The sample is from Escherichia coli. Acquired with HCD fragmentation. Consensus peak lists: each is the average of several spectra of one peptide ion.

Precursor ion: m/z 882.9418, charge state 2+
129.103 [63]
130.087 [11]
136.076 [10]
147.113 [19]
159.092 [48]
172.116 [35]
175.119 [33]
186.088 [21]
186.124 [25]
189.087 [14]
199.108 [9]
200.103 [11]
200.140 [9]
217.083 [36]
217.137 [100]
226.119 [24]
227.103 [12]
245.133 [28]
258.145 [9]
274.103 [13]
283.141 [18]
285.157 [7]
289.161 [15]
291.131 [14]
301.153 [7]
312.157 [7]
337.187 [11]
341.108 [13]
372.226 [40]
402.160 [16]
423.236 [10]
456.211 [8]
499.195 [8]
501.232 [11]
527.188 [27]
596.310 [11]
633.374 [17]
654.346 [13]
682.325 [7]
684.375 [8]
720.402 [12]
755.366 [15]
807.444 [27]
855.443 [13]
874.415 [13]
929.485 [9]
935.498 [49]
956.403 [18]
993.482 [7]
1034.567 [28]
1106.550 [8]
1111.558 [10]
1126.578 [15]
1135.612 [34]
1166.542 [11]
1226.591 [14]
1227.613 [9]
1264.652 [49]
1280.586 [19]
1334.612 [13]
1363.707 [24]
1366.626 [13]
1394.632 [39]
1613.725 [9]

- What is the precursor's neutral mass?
  Neutral mass = 2 × (m/z − 1.00728) = 1763.869 Da.

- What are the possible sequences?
  1) SEGQVETVQSSPITFR (confidence 99%)

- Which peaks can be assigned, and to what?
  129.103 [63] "n/a"
130.087 [11] "n/a"
136.076 [10] "n/a"
147.113 [19] "n/a"
159.092 [48] "n/a"
172.116 [35] "n/a"
175.119 [33] "y1"
186.088 [21] "n/a"
186.124 [25] "n/a"
189.087 [14] "a2"
199.108 [9] "n/a"
200.103 [11] "n/a"
200.140 [9] "n/a"
217.083 [36] "b2"
217.137 [100] "n/a"
226.119 [24] "n/a"
227.103 [12] "n/a"
245.133 [28] "n/a"
258.145 [9] "n/a"
274.103 [13] "b3"
283.141 [18] "n/a"
285.157 [7] "GQV internal"
289.161 [15] "n/a"
291.131 [14] "n/a"
301.153 [7] "n/a"
312.157 [7] "n/a"
337.187 [11] "n/a"
341.108 [13] "n/a"
372.226 [40] "n/a"
402.160 [16] "b4"
423.236 [10] "y3"
456.211 [8] "n/a"
499.195 [8] "n/a"
501.232 [11] "b5"
527.188 [27] "n/a"
596.310 [11] "n/a"
633.374 [17] "y5"
654.346 [13] "n/a"
682.325 [7] "n/a"
684.375 [8] "n/a"
720.402 [12] "y6"
755.366 [15] "n/a"
807.444 [27] "y7"
855.443 [13] "n/a"
874.415 [13] "n/a"
929.485 [9] "n/a"
935.498 [49] "y8"
956.403 [18] "n/a"
993.482 [7] "n/a"
1034.567 [28] "y9"
1106.550 [8] "n/a"
1111.558 [10] "n/a"
1126.578 [15] "n/a"
1135.612 [34] "y10"
1166.542 [11] "n/a"
1226.591 [14] "n/a"
1227.613 [9] "n/a"
1264.652 [49] "y11"
1280.586 [19] "n/a"
1334.612 [13] "n/a"
1363.707 [24] "n/a"
1366.626 [13] "n/a"
1394.632 [39] "n/a"
1613.725 [9] "n/a"

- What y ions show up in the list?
  y1, y3, y5, y6, y7, y8, y9, y10 and y11.

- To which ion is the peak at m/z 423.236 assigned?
  m/z 423.236 is labelled y3, which refers to the last 3 residues (TFR), charge 1+.

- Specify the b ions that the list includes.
  b2, b3, b4 and b5.